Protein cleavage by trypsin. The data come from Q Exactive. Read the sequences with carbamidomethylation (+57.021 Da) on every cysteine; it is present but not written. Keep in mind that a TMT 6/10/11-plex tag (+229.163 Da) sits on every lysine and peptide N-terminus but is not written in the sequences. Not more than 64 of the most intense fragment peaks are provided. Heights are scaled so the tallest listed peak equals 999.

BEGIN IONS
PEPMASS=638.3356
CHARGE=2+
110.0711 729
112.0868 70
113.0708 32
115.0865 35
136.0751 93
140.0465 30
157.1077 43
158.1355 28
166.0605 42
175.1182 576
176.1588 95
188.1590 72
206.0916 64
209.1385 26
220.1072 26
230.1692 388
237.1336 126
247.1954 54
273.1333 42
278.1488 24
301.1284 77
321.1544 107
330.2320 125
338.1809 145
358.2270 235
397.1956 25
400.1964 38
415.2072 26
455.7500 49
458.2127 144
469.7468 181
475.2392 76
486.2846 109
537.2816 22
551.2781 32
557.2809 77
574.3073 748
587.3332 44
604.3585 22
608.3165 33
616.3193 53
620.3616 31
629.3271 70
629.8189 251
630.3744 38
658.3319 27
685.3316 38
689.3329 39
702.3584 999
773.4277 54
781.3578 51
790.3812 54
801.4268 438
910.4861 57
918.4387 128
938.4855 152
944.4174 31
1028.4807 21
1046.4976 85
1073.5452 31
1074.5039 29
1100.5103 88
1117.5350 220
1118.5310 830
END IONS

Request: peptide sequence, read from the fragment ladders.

Taking the precursor at m/z 638.3356 with its charge of 2+, we get a neutral mass of 1274.657 Da.

y ions, from the C-terminus, starting at water plus a proton (19.018):
y1 175.1182: +156.1004 = R
y2 338.1809: +163.0627 = Y
y3 475.2392: +137.0583 = H
y4 574.3073: +99.0681 = V
y5 689.3329: +115.0256 = D
y6 790.3812: +101.0483 = T
y7 918.4387: +128.0575 = Q
Taking the last y ion from MH+ leaves 357.23 = Q with the terminal +229.16

b series, read from the N-terminus, beginning at a proton (1.007):
b1 358.2270: +357.2197 = Q with the terminal +229.16
b2 486.2846: +128.0576 = Q
b3 587.3332: +101.0486 = T
b4 702.3584: +115.0252 = D
b5 801.4268: +99.0684 = V
b6 938.4855: +137.0587 = H
From the end of the b ladder to the whole peptide (MH+, less water): 319.17 = possibly R + Y (order not shown)

Assigned peptide QQTDVHYR, theoretical mass 1274.657 Da.

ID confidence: 99%
Peak labels:
110.0711  immonium H
112.0868  immonium R-NH3
136.0751  immonium Y
157.1077  y1-H2O
175.1182  y1
209.1385  int. VH-CO
230.1692  tag ion
237.1336  int. VH
273.1333  int. HY-CO
301.1284  int. HY
321.1544  y2-NH3
330.2320  a1
338.1809  y2
358.2270  b1
400.1964  int. VHY
458.2127  y3-NH3
469.7468  b6++
475.2392  y3
486.2846  b2
551.2781  b7++
557.2809  y4-NH3
574.3073  y4
587.3332  b3
629.3271  parent-H2O++
629.8189  parent-NH3++
685.3316  b4-NH3
689.3329  y5
702.3584  b4
773.4277  a5
790.3812  y6
801.4268  b5
910.4861  a6
918.4387  y7
938.4855  b6